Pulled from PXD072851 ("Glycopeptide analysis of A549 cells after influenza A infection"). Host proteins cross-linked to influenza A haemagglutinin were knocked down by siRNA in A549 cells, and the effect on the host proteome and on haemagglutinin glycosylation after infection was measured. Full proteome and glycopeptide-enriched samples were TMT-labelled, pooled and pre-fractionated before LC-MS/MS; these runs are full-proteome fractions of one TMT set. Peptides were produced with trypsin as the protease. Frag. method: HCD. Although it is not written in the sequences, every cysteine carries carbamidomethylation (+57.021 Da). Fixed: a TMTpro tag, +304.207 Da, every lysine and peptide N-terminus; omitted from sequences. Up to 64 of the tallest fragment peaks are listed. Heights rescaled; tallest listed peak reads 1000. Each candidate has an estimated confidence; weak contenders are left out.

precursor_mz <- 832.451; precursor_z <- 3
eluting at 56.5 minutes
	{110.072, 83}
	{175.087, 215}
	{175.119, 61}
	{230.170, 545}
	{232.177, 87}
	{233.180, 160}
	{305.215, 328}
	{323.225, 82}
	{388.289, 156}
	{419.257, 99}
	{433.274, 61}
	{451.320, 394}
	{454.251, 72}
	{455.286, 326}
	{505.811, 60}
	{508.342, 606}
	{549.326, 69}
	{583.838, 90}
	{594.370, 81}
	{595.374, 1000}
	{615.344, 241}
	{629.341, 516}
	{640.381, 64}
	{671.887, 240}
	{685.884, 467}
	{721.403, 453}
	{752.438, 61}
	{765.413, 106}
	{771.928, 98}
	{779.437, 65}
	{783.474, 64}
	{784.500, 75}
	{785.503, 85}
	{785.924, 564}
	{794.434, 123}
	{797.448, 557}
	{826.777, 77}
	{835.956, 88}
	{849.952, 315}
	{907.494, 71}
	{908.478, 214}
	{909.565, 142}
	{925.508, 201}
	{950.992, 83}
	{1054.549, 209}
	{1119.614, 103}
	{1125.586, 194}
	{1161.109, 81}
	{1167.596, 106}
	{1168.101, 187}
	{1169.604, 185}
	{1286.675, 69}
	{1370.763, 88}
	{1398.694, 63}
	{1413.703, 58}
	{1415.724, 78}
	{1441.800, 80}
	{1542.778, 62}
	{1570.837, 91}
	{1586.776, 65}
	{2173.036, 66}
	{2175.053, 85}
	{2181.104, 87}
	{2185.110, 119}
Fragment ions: y3 595.37 | y2 508.34 | b9^2 785.92 | y4 797.45 | b6^2 629.34 | b7^2 685.88 | b8^2 721.40 | y1 451.32 | intact tag 305.22 | b3^2 455.29 | b10^2 849.95 | y5-NH3 908.48 | y6 1054.55 | y5 925.51 | y7 1125.59 | b3 909.57 | b9 1570.84 | b7 1370.76 | b11^2 950.99 | b8 1441.80 | parent-NH3^3 826.78 | y5-H2O^2 454.25 | y5-H2O 907.49 | b5^2 549.33 | y4-H2O 779.44 | y11 1586.78 | y9 1398.69 | b4^2 505.81
Peptide candidates:
#1 GKDTSCLAEQW[+15.9949]SGK	0.90
PTMs: oxidation on W11
Formula: C89[13C]21H178N22[15N]6O34S
Bonds covered: 11 of 13
Taxon: Homo sapiens